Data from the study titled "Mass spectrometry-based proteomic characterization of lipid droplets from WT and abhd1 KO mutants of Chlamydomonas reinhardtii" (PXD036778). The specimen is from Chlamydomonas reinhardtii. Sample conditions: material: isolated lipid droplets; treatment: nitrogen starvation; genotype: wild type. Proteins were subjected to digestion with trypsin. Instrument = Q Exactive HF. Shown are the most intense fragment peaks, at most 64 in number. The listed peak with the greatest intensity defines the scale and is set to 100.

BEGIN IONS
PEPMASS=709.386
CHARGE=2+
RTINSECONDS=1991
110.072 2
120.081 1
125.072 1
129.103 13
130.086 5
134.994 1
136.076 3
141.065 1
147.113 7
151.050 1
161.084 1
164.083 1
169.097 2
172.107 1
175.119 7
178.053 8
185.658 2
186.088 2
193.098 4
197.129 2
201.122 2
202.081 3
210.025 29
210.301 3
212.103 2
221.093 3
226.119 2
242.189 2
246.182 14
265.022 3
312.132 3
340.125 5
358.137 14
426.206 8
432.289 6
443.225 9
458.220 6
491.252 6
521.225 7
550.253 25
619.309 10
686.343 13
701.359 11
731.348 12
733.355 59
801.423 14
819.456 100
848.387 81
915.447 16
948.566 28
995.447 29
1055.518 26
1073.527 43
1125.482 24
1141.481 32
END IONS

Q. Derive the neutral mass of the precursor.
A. The neutral mass is 1416.757 Da, from (m/z − 1.00728) × 2.

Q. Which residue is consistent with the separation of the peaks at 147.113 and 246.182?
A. A gap of 99.069 fits valine (V), residue mass 99.068.

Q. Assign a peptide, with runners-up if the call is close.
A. GGAGDIKSSAAASVVK
Reliability: firm
Runners-up: -

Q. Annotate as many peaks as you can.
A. 129.103 = y1-H2O+; 130.086 = y1-NH3+; 147.113 = y1+; 186.088 = b3+; 246.182 = y2+; 340.125 = b5-H2O+; 358.137 = b5+; 432.289 = y4+; 686.343 = b8+; 819.456 = y9+; 915.447 = b11+; 1055.518 = b13-H2O+; 1073.527 = b13+

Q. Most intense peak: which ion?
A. The peak at m/z 819.456 is the ion y9+, which here means the last 9 residues (SSAAASVVK), charge 1+.